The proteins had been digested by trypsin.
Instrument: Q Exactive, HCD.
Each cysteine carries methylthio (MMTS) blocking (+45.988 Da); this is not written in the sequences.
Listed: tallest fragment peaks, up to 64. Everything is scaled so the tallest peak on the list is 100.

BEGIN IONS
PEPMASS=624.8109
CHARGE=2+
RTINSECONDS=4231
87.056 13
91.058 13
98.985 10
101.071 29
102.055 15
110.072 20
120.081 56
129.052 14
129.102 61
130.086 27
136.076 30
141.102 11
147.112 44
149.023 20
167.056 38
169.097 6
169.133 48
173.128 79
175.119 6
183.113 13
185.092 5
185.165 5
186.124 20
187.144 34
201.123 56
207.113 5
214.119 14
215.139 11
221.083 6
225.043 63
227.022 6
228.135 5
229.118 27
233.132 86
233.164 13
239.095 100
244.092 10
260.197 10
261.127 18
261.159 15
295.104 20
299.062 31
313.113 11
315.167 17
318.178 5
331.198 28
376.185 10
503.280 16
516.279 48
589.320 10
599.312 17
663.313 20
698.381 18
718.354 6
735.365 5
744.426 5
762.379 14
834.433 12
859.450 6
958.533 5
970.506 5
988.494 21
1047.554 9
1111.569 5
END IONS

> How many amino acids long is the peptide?
The peptide has 10 residues.

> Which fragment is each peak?
m/z 87.06: imm N
m/z 101.07: imm Q
m/z 102.06: imm E
m/z 129.10: y1-H2O
m/z 130.09: y1-NH3
m/z 147.11: y1
m/z 233.13: a2
m/z 260.20: y2
m/z 261.13: b2
m/z 503.28: y4
m/z 744.43: y6
m/z 859.45: y7
m/z 988.49: y8

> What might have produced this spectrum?
M(ox)IEDLQNELK
Estimated confidence: very strong

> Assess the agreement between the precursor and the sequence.
Calculation gives m/z 624.8107, hence an error of +0.4 ppm.

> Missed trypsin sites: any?
None were missed.

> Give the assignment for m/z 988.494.
Peak at m/z 988.494, assigned y8: the last 8 residues (EDLQNELK), charge 1+.